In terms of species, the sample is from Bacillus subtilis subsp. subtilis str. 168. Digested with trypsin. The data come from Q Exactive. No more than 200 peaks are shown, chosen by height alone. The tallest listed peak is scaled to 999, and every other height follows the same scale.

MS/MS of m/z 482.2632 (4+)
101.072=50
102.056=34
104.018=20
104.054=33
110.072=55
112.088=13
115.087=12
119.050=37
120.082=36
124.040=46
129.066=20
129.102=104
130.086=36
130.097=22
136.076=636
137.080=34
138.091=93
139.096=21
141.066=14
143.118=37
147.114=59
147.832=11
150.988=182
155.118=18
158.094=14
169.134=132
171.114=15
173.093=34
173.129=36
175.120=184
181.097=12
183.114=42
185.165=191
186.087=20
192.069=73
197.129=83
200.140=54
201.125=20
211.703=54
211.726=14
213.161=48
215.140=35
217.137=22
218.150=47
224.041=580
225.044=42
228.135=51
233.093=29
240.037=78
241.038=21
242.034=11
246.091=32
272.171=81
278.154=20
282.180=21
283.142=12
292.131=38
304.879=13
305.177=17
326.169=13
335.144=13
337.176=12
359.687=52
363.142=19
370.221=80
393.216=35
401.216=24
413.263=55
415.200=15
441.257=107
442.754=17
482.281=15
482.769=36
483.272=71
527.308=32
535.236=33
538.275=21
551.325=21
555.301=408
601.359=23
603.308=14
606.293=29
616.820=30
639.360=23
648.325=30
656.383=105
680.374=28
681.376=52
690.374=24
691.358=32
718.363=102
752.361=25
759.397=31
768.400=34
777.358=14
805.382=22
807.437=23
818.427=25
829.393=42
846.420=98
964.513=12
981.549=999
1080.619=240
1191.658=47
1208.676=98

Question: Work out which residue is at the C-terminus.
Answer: Arginine, symbol R.

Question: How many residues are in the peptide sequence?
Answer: 17 residues long.

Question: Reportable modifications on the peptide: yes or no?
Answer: No, nothing to report.

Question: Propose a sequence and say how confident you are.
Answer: RVGGANYQVPVEVRPER
Confidence: firm, 99%

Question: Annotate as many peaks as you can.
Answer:
175.120,y1
401.216,y3
656.383,y5
393.216,y6 2+
442.754,y7 2+
981.549,y8
1080.619,y9
1208.676,y10
370.221,b4
441.257,b5
555.301,b6
278.154,b6 2+
718.363,b7
359.687,b7 2+
846.420,b8
158.094,y1-NH3
639.360,y5-NH3
768.400,y6-NH3
964.513,y8-NH3
1191.658,y10-NH3
538.275,b6-NH3
829.393,b8-NH3
415.200,b8-NH3 2+
413.263,a5
527.308,a6
690.374,a7
818.427,a8
129.066,int GA
169.134,int VP-CO
186.087,int AN
197.129,int VP
200.140,int QV-CO
228.135,int QV
292.131,int YQ
326.169,int PVE
101.072,imm. Q
102.056,imm. E
112.088,imm. R-NH3
136.076,imm. Y
137.080,imm. Y isotope

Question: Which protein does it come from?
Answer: Small ribosomal subunit protein uS7 (rpsG, P21469), residues 79 to 95.

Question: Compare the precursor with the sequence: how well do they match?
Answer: Calculated m/z 482.2631 implies an error of +0.3 ppm.